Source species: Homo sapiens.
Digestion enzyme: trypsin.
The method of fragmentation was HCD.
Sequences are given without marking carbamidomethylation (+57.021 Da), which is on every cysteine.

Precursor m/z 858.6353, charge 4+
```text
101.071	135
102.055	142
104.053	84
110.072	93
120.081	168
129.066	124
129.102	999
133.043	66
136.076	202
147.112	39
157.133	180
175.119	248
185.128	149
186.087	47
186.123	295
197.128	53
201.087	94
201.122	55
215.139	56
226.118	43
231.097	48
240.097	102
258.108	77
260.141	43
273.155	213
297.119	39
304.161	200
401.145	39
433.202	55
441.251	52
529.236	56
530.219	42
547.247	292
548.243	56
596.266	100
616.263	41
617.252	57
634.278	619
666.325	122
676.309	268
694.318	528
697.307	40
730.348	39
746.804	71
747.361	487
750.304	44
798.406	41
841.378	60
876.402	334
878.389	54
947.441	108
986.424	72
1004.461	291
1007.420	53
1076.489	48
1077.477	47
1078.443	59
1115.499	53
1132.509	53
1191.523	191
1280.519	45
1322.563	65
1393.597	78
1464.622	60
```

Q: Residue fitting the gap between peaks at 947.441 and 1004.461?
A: gap=57.020; residue=glycine (G); residue mass=57.021

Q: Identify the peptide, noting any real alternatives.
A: LAEQAERYDDMAACMKSVTEQGAELSNEER (high, 99%)

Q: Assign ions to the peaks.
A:
101.071: imm. Q
102.055: imm. E
104.053: imm. M
129.066: internal-GA
133.043: imm. C(cam)
136.076: imm. Y
157.133: a2
175.119: y1
185.128: b2
186.087: internal-QG
201.087: internal-AE
201.122: internal-VT
231.097: internal-TE
240.097: internal-EQ-H2O
258.108: internal-EQ
260.141: internal-MK
304.161: y2
433.202: y3
529.236: y4-H2O
530.219: y4-NH3
547.247: y4
596.266: b10^2+
616.263: y5-H2O
617.252: y5-NH3
634.278: y5
697.307: b12^2+
747.361: y6
798.406: b7
876.402: y7
947.441: y8
1004.461: y9
1076.489: b9
1077.477: b19-NH3^2+
1115.499: y10-NH3
1132.509: y10
1191.523: b10
1322.563: b11
1393.597: b12
1464.622: b13